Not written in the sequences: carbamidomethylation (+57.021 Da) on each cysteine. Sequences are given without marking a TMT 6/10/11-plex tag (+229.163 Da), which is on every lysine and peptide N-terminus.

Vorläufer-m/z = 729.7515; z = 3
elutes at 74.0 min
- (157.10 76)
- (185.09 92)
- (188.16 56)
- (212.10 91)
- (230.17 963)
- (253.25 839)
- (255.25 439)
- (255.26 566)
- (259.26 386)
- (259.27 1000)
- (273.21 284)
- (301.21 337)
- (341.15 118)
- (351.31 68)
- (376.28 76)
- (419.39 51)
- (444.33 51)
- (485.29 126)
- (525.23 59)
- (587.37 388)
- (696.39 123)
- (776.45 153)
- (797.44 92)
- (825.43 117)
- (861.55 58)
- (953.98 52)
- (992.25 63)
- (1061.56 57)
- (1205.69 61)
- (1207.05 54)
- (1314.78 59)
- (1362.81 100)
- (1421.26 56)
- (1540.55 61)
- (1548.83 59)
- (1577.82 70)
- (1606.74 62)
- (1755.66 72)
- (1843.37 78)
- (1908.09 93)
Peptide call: APSPNEPSYAKPNK [0.90]
Theoretical neutral mass: 2186.2304 Da | Backbone bonds with an ion: 6 of 13 | From protein: LIM zinc-binding domain-containing protein (MGAL_10B092248A, A0A8B6FBW2) | Location: 257-270 | Species: Mytilus galloprovincialis | Neutral mass: 2186.233 Da
Fragment matches: 230.17 [cleaved tag], 587.37 [y3], 301.21 [b1], 273.21 [a1], 776.45 [int(PSYAK)], 485.29 [b3], 696.39 [b5], 341.15 [int(PNE)], 825.43 [b6], 1362.81 [y8], 797.44 [a6], 376.28 [y1], 525.23 [int(PSPNE)]

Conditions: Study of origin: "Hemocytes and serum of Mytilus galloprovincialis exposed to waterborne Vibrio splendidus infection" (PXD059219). Material from Mytilus galloprovincialis was analysed. Conditions of this sample: run type: fraction series; material: hemocytes; tmt mix: 5 control and 5 Vibrio splendidus infected pools; fraction: high pH fraction 6. The peptides result from digestion with trypsin. Source instrument: LTQ Orbitrap Elite.